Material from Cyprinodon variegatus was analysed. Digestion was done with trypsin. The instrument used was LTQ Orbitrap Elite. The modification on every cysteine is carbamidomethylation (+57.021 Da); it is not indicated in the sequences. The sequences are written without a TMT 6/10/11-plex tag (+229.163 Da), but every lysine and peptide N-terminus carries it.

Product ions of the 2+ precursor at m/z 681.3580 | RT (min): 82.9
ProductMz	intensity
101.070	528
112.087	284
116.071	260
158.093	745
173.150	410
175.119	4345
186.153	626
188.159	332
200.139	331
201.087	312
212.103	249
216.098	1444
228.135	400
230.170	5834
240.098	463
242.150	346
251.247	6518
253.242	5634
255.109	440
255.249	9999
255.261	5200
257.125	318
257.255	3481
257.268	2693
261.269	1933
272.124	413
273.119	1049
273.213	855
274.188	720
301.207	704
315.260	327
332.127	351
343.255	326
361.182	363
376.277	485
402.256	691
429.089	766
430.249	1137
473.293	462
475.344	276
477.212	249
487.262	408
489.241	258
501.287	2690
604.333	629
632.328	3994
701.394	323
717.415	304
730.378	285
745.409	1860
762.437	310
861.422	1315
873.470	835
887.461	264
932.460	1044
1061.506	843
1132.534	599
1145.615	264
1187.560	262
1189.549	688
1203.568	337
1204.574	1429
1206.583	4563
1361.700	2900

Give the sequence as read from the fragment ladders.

The precursor m/z of 681.3580 at charge 2+ translates to a neutral mass of 1360.701 Da.

Take water plus a proton (19.018) as the start and read the y series from the C-terminus:
y1 175.119: +156.101 = R
y? 361.182: +186.063 = possibly W, or A + D, or E + G
y? 489.241: +128.059 = Q
y? 730.378: +241.137 = possibly L/I + Q
y? 861.422: +131.044 = M
y? 932.460: +71.038 = A
y? 1061.506: +129.046 = E
Going from the last y ion to the whole peptide (MH+): 300.20 = A with the terminal +229.16

b ladder, read from the N-terminal end, beginning with a proton (1.007):
b1 301.207: +300.200 = A with the terminal +229.16
b2 430.249: +129.042 = E
b3 501.287: +71.038 = A
b4 632.328: +131.041 = M
b5 745.409: +113.081 = L/I
b6 873.470: +128.061 = Q

These steps get as far as AEAMLQQ<186.063>R, leaving the gaps open. Any L could be I.

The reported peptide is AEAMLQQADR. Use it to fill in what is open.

The gap of 186.063 is AD, calculated 186.064.
Calculated mass 1360.697 Da; observed 1360.701 Da.

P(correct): 0.99
Peak labels:
m/z 175.119: y1
m/z 361.182: y3
m/z 489.241: y4
m/z 730.378: y6
m/z 861.422: y7
m/z 932.460: y8
m/z 1061.506: y9
m/z 301.207: b1
m/z 430.249: b2
m/z 501.287: b3
m/z 632.328: b4
m/z 745.409: b5
m/z 873.470: b6
m/z 158.093: y1-NH3
m/z 273.119: y2-NH3
m/z 273.213: a1
m/z 402.256: a2
m/z 473.293: a3
m/z 604.333: a4
m/z 717.415: a5
m/z 1361.700: precursor
m/z 332.127: internal EAM
m/z 101.070: immonium Q
m/z 112.087: immonium R-NH3
m/z 230.170: tag ion